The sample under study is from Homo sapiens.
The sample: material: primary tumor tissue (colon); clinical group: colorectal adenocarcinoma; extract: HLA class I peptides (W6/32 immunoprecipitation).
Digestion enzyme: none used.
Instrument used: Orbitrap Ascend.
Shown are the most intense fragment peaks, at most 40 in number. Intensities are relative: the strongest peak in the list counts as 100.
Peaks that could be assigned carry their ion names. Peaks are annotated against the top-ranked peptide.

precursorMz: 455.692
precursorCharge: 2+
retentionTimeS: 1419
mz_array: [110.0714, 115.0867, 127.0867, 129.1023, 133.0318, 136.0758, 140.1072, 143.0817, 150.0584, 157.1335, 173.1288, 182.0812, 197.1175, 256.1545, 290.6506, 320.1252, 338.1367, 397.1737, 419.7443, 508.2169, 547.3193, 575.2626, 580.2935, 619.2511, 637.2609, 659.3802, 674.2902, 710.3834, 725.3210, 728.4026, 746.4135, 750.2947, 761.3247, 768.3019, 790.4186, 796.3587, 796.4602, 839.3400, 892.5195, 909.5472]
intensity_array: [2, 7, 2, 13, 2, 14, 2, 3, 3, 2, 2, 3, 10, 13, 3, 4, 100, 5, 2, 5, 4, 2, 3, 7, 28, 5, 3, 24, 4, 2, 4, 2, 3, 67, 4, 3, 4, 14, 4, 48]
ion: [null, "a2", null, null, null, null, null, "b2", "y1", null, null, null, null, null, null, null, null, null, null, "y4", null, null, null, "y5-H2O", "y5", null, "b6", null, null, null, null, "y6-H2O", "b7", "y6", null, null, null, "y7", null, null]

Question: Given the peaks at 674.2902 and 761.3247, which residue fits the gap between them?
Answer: They sit 87.0345 apart, and that matches serine (S) (residue mass 87.0320).

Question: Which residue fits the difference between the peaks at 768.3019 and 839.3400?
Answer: Measured gap 71.0381 versus residue mass 71.0371: a match to alanine (A).

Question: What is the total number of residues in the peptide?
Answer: The peptide has 8 residues.

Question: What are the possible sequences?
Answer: AAMERDSM
Reliability: confident

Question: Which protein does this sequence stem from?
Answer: Interferon-induced protein with tetratricopeptide repeats 5 (IFIT5, Q13325), residues 329 to 336.

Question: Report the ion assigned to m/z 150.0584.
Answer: m/z: 150.0584 | Ion: y1 | Description: the last residue (M), charge 1+